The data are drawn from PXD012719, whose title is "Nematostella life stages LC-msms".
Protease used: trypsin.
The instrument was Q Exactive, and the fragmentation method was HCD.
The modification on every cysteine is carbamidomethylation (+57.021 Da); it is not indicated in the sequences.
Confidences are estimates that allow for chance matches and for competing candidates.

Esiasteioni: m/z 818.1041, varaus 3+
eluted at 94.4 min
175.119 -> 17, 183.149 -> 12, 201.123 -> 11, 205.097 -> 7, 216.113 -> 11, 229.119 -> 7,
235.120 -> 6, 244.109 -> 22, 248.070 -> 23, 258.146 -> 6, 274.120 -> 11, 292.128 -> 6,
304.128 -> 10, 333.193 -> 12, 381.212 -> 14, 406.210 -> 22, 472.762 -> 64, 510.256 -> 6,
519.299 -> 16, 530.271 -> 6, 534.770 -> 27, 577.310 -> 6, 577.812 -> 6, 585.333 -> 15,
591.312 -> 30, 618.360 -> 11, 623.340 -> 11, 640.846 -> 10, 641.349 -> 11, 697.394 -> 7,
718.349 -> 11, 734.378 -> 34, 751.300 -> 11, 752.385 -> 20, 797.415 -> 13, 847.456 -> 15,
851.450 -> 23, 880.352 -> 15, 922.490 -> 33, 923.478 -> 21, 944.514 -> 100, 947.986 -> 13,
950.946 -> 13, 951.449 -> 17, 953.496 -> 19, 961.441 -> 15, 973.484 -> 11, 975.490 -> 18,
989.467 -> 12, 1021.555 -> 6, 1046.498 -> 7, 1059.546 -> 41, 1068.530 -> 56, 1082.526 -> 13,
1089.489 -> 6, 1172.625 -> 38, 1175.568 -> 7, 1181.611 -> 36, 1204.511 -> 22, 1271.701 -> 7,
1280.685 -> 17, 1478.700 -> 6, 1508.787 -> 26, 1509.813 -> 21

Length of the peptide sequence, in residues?
Length: 23 residues.

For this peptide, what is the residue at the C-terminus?
Arginine (R)

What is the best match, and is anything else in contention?
VREISPDGVDLVLDPLGGSETKR (99%)

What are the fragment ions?
  175.119 y1+
  201.123 int. IS
  229.119 int. DL
  258.146 y4-H2O++
  472.762 y9++
  530.271 y10++
  534.770 b10++
  577.812 y11-H2O++
  585.333 b5+
  591.312 b11++
  640.846 b12++
  641.349 b12++ M+1
  697.394 b13++
  734.378 y7+
  797.415 b7+
  847.456 y8+
  851.450 b16-NH3++
  944.514 y9+
  953.496 b9+
  1059.546 y10+
  1068.530 b10+
  1172.625 y11+
  1181.611 b11+
  1271.701 y12+
  1280.685 b12+
  1508.787 b14+

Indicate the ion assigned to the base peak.
The ion observed at m/z 944.514 is y9+. It represents the last 9 residues (PLGGSETKR), charge 1+.